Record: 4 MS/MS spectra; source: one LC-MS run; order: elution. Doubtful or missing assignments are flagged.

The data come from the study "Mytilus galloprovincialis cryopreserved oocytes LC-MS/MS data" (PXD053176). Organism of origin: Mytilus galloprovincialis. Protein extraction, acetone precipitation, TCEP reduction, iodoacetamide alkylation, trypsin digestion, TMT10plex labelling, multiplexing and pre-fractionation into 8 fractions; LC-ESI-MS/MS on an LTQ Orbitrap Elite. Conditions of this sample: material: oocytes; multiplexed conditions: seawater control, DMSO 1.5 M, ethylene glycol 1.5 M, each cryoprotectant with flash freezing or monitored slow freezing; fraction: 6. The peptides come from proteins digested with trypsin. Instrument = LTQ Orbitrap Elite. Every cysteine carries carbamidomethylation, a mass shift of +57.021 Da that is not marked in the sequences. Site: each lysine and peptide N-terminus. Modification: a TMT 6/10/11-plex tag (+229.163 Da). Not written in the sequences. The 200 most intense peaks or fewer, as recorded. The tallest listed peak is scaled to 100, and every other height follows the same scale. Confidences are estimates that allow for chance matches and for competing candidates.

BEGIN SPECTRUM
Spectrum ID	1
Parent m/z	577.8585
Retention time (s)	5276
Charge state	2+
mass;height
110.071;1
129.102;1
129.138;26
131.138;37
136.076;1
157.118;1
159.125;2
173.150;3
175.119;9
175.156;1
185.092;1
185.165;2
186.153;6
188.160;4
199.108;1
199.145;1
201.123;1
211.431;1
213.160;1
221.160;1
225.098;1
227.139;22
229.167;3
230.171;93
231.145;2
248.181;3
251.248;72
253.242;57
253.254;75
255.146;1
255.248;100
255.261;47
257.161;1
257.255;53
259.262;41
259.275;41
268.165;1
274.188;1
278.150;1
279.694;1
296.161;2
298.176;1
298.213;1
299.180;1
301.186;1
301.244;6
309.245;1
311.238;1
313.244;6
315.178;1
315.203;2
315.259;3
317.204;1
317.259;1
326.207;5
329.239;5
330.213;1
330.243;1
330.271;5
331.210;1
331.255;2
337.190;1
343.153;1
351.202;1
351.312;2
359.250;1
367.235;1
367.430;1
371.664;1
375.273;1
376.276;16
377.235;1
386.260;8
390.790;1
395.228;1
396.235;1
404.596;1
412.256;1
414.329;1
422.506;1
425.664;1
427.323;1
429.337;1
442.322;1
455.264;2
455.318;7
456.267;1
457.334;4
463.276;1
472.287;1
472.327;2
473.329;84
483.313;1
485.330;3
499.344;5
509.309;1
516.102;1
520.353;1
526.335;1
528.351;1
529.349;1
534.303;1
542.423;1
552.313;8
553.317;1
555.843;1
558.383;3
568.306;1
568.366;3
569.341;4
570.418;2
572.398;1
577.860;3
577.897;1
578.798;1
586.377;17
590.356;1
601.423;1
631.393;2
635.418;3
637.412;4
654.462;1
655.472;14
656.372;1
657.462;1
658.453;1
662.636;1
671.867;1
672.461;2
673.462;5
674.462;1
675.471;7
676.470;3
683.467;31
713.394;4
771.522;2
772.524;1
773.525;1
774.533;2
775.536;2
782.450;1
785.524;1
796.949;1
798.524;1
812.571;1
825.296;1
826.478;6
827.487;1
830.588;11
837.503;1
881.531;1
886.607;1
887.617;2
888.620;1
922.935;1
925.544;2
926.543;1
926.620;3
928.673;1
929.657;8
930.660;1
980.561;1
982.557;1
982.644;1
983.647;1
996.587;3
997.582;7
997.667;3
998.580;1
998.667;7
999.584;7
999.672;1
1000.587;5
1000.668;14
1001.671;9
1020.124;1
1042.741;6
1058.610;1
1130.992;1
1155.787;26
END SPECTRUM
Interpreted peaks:
| m/z | ion |
|---|---|
| 129.138 | reporter |
| 131.138 | reporter |
| 175.119 | y1 |
| 230.171 | tag ion |
| 257.161 | y2-NH3 |
| 274.188 | y2 |
| 301.244 | a1 |
| 329.239 | b1 |
| 330.243 | b1 iso1 |
| 414.329 | a2 |
| 442.322 | b2 |
| 455.264 | y4-NH3 |
| 456.267 | y4-NH3 iso1 |
| 472.287 | y4 |
| 499.344 | b3 |
| 552.313 | y5-NH3 |
| 553.317 | y5-NH3 iso1 |
| 558.383 | a4 |
| 568.366 | b4-H2O |
| 569.341 | y5 |
| 577.860 | parent++ |
| 586.377 | b4 |
| 656.372 | y6 |
| 713.394 | y7 |
| 826.478 | y8 |
| 827.487 | y8 iso1 |
| 881.531 | b7 |
Peptide: VLGSPPTVR
Conf.: leaning, 70%

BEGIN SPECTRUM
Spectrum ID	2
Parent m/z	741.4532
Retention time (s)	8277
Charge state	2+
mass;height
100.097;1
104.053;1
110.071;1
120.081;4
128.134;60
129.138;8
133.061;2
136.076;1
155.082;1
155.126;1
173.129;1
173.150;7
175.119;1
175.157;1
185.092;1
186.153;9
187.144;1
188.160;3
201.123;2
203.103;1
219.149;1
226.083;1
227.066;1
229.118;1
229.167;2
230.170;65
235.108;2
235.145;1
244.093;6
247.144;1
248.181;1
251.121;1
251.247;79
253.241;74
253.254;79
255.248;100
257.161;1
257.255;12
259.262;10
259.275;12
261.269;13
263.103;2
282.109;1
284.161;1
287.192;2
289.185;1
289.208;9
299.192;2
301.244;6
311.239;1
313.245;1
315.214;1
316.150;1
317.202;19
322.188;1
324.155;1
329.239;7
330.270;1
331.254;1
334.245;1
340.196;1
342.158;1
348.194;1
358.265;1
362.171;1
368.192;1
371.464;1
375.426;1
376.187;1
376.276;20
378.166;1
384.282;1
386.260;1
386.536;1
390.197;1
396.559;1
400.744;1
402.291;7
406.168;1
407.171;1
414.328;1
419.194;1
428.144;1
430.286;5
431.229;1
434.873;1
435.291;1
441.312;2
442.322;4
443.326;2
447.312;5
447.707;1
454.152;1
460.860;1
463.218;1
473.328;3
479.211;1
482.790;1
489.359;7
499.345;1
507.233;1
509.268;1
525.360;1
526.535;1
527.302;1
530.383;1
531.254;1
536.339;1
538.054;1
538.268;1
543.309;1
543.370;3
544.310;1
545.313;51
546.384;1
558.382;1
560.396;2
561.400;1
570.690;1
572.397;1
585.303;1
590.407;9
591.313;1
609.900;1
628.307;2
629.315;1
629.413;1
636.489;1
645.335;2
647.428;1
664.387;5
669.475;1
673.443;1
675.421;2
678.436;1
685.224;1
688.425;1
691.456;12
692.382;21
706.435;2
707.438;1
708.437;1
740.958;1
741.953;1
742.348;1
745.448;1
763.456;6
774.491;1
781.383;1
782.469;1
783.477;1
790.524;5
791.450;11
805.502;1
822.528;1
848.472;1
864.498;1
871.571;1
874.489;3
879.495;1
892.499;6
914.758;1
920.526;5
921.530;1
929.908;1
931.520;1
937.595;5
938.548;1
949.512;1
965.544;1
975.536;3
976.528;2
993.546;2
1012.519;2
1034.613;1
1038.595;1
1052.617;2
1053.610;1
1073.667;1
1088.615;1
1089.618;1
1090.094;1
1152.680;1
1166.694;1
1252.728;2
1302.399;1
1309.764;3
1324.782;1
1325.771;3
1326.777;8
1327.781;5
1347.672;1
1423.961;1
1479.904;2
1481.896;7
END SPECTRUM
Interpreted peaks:
| m/z | ion |
|---|---|
| 120.081 | immonium F |
| 128.134 | reporter |
| 129.138 | reporter |
| 230.170 | tag ion |
| 289.208 | a1 |
| 317.202 | b1 |
| 348.194 | int(FVT) |
| 358.265 | y1-H2O |
| 362.171 | int(DFV) |
| 376.187 | int(IDF) |
| 376.276 | y1 |
| 402.291 | a2 |
| 430.286 | b2 |
| 463.218 | int(DFVT) |
| 489.359 | y2 |
| 527.302 | b3-H2O |
| 545.313 | b3 |
| 572.397 | y3-H2O |
| 590.407 | y3 |
| 664.387 | a4 |
| 673.443 | y4-H2O |
| 691.456 | y4 |
| 692.382 | b4 |
| 763.456 | a5 |
| 790.524 | y5 |
| 791.450 | b5 |
| 864.498 | a6 |
| 874.489 | b6-H2O |
| 892.499 | b6 |
| 937.595 | y6 |
| 965.544 | a7 |
| 975.536 | b7-H2O |
| 993.546 | b7 |
| 1034.613 | y7-H2O |
| 1052.617 | y7 |
| 1088.615 | b8-H2O |
| 1089.618 | b8-H2O iso1 |
| 1481.896 | parent |
Peptide: SIDFVTTLK
Conf.: leaning, 75%

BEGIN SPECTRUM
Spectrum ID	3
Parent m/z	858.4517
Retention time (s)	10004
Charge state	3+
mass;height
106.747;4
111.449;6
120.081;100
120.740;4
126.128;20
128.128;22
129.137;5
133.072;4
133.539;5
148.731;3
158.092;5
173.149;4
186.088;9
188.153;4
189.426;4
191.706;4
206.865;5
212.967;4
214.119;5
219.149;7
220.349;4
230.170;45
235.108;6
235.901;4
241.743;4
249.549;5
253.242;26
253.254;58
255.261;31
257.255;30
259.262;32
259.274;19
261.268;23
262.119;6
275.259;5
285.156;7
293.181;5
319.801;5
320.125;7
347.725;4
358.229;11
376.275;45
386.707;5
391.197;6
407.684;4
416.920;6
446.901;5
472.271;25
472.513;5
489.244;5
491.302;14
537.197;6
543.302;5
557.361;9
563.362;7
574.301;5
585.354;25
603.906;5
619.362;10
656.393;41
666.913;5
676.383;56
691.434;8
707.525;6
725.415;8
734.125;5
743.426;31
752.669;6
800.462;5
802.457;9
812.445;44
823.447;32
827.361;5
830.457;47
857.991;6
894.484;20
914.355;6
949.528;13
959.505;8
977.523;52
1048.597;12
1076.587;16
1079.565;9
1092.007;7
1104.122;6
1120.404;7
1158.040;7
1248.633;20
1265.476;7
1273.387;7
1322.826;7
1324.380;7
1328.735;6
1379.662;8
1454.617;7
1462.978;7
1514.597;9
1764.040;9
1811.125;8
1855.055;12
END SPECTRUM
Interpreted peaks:
| m/z | ion |
|---|---|
| 120.081 | immonium F |
| 126.128 | reporter |
| 128.128 | reporter |
| 129.137 | reporter |
| 158.092 | int(NA-CO) |
| 186.088 | int(NA) |
| 214.119 | int(VN) |
| 230.170 | tag ion |
| 235.108 | int(SF) |
| 285.156 | int(VNA) |
| 320.125 | int(N[Deamidated]GF) |
| 358.229 | b1 |
| 376.275 | y1 |
| 472.271 | b2 |
| 491.302 | y2 |
| 557.361 | a3 |
| 585.354 | b3 |
| 619.362 | y3 |
| 656.393 | b4 |
| 676.383 | y4 |
| 725.415 | b5-H2O |
| 743.426 | b5 |
| 802.457 | a6 |
| 812.445 | b6-H2O |
| 823.447 | y5 |
| 830.457 | b6 |
| 894.484 | y6 |
| 949.528 | a7 |
| 959.505 | b7-H2O |
| 977.523 | b7 |
| 1048.597 | a8 |
| 1076.587 | b8 |
| 1079.565 | y8 |
| 1248.633 | b10 |
Peptide: QNLASSFVN[Deamidated]GFVNAAFGQDK
Conf.: fairly confident, 90%
PTMs: deamidation on N9 | Share of listed intensity explained: 58% | Bond coverage: 16 of 19

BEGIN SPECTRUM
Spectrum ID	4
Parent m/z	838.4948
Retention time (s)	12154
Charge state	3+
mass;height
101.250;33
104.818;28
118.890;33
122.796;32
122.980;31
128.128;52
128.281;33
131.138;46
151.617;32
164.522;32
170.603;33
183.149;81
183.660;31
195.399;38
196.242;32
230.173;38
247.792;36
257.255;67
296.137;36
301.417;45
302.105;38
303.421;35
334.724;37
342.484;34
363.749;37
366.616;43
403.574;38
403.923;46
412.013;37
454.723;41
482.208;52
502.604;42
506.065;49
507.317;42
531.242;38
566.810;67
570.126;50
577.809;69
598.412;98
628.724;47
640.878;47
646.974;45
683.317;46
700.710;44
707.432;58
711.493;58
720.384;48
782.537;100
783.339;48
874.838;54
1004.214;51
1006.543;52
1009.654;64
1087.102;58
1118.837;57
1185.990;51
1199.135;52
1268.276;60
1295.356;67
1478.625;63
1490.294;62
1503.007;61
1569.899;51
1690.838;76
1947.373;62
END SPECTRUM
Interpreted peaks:
| m/z | ion |
|---|---|
| 128.128 | reporter |
| 131.138 | reporter |
| 507.317 | y2 |
| 598.412 | b4 |
| 707.432 | y4 |
| 711.493 | b5 |
| 782.537 | b6 |
| 1009.654 | b8 |
Peptide: VGIVLALNPIESEELSLMK
Conf.: leaning, 80%